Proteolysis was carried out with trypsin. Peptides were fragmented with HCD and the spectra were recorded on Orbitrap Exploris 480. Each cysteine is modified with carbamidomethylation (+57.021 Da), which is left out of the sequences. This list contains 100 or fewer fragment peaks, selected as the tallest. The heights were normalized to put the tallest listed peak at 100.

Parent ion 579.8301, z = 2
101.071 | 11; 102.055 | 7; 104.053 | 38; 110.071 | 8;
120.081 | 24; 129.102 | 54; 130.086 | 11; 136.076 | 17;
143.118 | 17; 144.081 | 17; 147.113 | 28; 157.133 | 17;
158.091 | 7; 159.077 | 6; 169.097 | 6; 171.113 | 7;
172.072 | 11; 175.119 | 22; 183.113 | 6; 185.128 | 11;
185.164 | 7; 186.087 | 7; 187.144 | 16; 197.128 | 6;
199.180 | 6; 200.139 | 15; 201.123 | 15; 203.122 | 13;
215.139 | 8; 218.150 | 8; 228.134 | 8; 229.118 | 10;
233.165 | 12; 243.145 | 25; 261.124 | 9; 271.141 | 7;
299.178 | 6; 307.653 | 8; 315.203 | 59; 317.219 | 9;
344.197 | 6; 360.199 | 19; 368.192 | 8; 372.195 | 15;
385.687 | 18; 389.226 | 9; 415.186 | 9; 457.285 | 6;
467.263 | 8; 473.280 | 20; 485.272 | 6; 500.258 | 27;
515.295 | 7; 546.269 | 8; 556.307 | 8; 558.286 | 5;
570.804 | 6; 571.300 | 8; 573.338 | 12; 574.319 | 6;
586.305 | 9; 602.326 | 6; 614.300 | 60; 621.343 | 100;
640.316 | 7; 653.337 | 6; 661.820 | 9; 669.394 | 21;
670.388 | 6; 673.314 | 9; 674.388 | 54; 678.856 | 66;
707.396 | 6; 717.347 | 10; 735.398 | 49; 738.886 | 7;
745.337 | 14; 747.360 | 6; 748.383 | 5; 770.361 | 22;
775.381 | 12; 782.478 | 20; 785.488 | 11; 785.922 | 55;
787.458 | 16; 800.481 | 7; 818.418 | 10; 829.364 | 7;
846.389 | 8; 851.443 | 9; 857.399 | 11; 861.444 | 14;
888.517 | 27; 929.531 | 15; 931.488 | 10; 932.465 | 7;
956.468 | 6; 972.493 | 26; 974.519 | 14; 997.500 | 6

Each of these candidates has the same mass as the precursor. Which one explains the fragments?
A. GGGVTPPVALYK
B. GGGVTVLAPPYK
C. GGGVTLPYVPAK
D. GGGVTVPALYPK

C, that is, GGGVTLPYVPAK. Matching b and y ions: 6 for A, 6 for B, 8 for C and 6 for D.

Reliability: very strong
Peak identities: 147.113 [y1] | 218.150 [y2] | 315.203 [y3] | 674.388 [y6] | 888.517 [y8] | 172.072 [b3] | 271.141 [b4] | 485.272 [b6] | 129.102 [y1-H2O] | 130.086 [y1-NH3] | 200.139 [y2-H2O] | 201.123 [y2-NH3] | 467.263 [b6-H2O] | 243.145 [a4] | 136.076 [Y immonium]
Looks chimeric with: RTNQNMTIDLRPICEIGQR, 4+, precursor 579.55. Ions: 175.119 [y1] | 360.199 [y3] | 473.280 [y4] | 500.258 [b4] | 602.326 [y5] | 614.300 [b5] | 745.337 [b6] | 846.389 [b7] | 972.493 [y8]